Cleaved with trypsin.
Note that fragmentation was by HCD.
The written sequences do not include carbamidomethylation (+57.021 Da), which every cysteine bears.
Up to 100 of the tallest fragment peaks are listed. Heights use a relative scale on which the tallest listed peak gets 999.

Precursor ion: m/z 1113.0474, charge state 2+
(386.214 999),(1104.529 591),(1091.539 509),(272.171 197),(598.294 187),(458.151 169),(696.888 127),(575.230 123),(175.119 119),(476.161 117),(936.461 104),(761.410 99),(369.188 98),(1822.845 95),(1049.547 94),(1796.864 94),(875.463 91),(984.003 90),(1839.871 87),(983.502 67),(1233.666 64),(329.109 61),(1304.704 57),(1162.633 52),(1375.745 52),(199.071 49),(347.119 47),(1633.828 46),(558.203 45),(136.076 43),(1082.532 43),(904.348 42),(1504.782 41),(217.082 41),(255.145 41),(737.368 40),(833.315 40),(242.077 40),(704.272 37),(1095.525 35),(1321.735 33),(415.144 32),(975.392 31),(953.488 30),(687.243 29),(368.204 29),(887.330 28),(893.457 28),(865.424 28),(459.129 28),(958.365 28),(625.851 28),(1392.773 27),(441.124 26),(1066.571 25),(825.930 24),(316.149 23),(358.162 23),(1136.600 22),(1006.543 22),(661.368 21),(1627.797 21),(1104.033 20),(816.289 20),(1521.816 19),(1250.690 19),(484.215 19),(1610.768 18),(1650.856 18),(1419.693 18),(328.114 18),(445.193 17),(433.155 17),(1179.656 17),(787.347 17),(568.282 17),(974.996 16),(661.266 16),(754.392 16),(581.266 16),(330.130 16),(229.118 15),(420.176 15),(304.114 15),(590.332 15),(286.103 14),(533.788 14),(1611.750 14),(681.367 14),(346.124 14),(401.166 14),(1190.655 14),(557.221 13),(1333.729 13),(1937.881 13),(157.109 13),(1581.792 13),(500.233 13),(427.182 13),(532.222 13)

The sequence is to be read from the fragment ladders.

The precursor sits at m/z 1113.0474 with charge 2+, so the neutral mass is 2224.080 Da.

y series, C-terminal residue first, counted from water plus a proton (19.018):
y1 175.119: +156.101 = R
y2 272.171: +97.052 = P
y3 386.214: +114.043 = N
y5 598.294: +212.080 = tentatively D + P, order unknown
y6 754.392: +156.098 = R
y8 953.488: +199.096 = tentatively A + Q, order unknown
y9 1066.571: +113.083 = L/I
y10 1179.656: +113.085 = L/I
y11 1250.690: +71.034 = A
y12 1321.735: +71.045 = A
y13 1392.773: +71.038 = A
y14 1521.816: +129.043 = E
y15 1650.856: +129.040 = E
From: last y ion; to: whole peptide (MH+); difference: 574.23 = unidentified residues

b series from the N-terminal end, starting value H+ (1.007):
b 347.119: +346.112 = tentatively C(+57.02) + W, order unknown
b 476.161: +129.042 = E
b 575.230: +99.069 = V
b 704.272: +129.042 = E
b 833.315: +129.043 = E
b 904.348: +71.033 = A
b 975.392: +71.044 = A
b 1627.797: +652.405 = unidentified residues
b 1839.871: +212.074 = tentatively D + P, order unknown
From: last b ion; to: whole peptide (MH+ - H2O); difference: 367.21 = unidentified residues

These singly charged ions give only part of the sequence: {346.112}EVEEAAALL{199.096}R{212.074}NPR. Read L as L or I.

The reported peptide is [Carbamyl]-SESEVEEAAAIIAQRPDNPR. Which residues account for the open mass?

The gap of 346.112 is [Carbamyl]-SES, calculated 346.112.
The gap of 199.096 is AQ, calculated 199.096.
The gap of 212.074 is PD, calculated 212.080.
The whole peptide comes to 2224.072 Da, against 2224.080 measured.

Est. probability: 99%
Annotated peaks:
157.109: y1-H2O
175.119: y1
199.071: internal ES-H2O
217.082: internal ES
229.118: internal EV
242.077: b2-H2O
255.145: y2-NH3
272.171: y2
316.149: internal SEV
328.114: internal ESE-H2O
329.109: b3-H2O
330.130: internal EEA
346.124: internal ESE
347.119: b3
358.162: internal EVE
368.204: y3-H2O
369.188: y3-NH3
386.214: y3
401.166: internal EEAA
445.193: internal ESEV
458.151: b4-H2O
476.161: b4
484.215: y4-NH3
557.221: b5-H2O
575.230: b5
581.266: y5-NH3
590.332: y10^2+
598.294: y5
625.851: y11^2+
661.368: y12^2+
696.888: y13^2+
704.272: b6
737.368: y6-NH3
754.392: y6
761.410: y14^2+
825.930: y15^2+
833.315: b7
865.424: y7-NH3
875.463: y16^2+
904.348: b8
936.461: y8-NH3
953.488: y8
974.996: y18-NH3^2+
975.392: b9
983.502: y18^2+
984.003: y18^2+ M+1
1049.547: y9-NH3
1066.571: y9
1104.033: precursor-H2O^2+
1104.529: precursor-NH3^2+
1162.633: y10-NH3
1179.656: y10
1233.666: y11-NH3
1250.690: y11
1304.704: y12-NH3
1321.735: y12
1375.745: y13-NH3
1392.773: y13
1504.782: y14-NH3
1521.816: y14
1610.768: b15-NH3
1627.797: b15
1633.828: y15-NH3
1650.856: y15
1822.845: b17-NH3
1839.871: b17